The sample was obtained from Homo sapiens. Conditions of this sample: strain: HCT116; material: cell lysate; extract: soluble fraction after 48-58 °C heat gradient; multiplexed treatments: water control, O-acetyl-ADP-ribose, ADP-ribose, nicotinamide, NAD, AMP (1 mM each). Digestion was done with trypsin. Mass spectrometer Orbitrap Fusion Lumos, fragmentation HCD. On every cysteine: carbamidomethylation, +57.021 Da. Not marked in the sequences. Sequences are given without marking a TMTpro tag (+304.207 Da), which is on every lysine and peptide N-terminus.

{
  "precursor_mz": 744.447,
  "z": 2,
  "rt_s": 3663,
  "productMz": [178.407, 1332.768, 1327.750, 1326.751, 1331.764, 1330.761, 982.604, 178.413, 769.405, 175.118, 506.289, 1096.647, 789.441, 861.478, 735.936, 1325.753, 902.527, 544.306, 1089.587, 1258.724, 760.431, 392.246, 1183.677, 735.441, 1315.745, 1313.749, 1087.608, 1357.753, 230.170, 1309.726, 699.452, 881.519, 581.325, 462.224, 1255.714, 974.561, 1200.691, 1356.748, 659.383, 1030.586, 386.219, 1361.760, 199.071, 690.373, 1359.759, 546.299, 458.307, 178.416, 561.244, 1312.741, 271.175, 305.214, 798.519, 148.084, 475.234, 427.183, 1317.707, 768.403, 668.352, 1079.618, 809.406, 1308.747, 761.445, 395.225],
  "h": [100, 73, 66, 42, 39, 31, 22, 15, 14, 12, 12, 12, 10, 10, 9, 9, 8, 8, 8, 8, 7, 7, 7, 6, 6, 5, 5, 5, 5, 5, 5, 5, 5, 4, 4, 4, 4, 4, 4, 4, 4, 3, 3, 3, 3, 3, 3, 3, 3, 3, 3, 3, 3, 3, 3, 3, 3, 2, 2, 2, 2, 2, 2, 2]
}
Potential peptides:
* SNPSVLQGLLR (prob. 99%)
Elemental formula: C59[13C]7H115N17[15N]2O19
Calculated monoisotopic mass: 1486.8792 Da
Explained intensity: 20%
Protein's organism: Homo sapiens
Measured neutral mass: 1486.879 Da
Stretches of unproven order: P3-S4
Annotated peaks: 175.118 -> y1, 271.175 -> y2-NH3, 305.214 -> tag ion, 392.246 -> b1, 458.307 -> y4, 506.289 -> b2, 690.373 -> b4, 699.452 -> y6, 735.441 -> precursor-H2O++, 735.936 -> precursor-NH3++, 761.445 -> a5, 789.441 -> b5, 798.519 -> y7, 902.527 -> b6, 982.604 -> y9, 1030.586 -> b7, 1079.618 -> y10-NH3, 1087.608 -> b8, 1096.647 -> y10, 1200.691 -> b9